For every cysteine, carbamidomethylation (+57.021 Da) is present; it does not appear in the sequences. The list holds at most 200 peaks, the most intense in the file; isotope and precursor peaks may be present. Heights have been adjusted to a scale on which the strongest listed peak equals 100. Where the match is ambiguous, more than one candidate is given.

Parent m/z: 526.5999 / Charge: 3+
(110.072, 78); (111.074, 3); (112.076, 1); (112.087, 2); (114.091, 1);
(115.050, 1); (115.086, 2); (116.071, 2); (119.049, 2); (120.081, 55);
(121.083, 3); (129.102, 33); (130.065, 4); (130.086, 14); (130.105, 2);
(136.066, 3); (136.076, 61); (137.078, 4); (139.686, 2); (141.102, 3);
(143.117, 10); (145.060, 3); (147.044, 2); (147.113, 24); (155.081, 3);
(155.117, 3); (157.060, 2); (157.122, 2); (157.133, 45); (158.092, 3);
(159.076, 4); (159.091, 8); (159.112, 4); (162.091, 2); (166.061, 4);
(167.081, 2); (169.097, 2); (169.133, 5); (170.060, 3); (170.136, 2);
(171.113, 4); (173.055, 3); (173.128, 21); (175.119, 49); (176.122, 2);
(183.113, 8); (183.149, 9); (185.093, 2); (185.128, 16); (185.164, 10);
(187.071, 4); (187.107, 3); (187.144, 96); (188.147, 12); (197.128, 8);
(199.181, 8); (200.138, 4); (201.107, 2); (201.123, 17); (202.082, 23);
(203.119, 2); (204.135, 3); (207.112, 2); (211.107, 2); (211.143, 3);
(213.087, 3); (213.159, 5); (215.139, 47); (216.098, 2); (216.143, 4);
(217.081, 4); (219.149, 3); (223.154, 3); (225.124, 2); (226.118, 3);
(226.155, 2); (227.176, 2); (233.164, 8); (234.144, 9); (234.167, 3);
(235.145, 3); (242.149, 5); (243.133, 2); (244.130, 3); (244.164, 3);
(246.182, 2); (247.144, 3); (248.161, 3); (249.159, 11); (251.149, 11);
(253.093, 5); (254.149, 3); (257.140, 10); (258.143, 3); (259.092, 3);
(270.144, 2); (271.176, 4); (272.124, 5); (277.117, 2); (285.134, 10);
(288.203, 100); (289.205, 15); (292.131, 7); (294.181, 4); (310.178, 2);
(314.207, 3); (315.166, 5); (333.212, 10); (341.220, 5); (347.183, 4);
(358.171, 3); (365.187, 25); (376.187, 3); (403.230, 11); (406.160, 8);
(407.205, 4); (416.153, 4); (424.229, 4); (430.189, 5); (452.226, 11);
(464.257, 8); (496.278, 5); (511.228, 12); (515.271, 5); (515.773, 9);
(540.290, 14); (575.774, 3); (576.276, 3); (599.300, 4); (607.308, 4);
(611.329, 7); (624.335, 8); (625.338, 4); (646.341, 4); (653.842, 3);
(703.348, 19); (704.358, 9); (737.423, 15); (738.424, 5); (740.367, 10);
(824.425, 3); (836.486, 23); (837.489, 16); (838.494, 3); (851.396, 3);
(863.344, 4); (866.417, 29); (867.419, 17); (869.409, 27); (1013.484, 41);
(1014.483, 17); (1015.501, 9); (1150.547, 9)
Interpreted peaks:
y1	175.119
y2	288.203
y3	403.230
y4	540.290
y5	703.348
y6	866.417
y7	1013.484
y8	1150.547
y8^2	575.774
b2	201.123
b3	315.166
y1-NH3	158.092
y2-NH3	271.176
b2-H2O	183.113
a2	173.128
int(SN)	202.082
int(LH-CO)	223.154
int(LH)	251.149
int(HD)	253.093
int(HF-CO)	257.140
int(HF)	285.134
int(SNLH)	452.226
imm(H)	110.072
imm(R-NH3)	112.087
imm(F)	120.081
imm(Y)	136.076
imm(H)+i	111.074
imm(F)+i	121.083
imm(Y)+i	137.078
y1+i	176.122
int(HF-CO)+i	258.143
y2+i	289.205
y8^2+i	576.276
y6+i	867.419
y7+i	1014.483
Putative IDs: {"LSNLHFYYHDIR": "almost certain"}
Modified residues: none; Formula: C74H104N20O19; Backbone bonds with an ion: 10 of 11
Likely co-fragmented peptide: TLVLQYSVK/2 at m/z 525.81, with y1 147.113, b2 215.139, y2 246.182, b3 314.207, y3 333.212, y4 496.278, y5 624.335, y6 737.423, y7 836.486

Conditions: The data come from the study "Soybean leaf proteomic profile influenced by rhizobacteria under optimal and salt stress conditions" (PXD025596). Source organism: Glycine max. Conditions of this sample: material: leaf; setting: growth chamber, vermiculite; time: 28 days after planting. Protease used: trypsin. Data were collected on Q Exactive HF.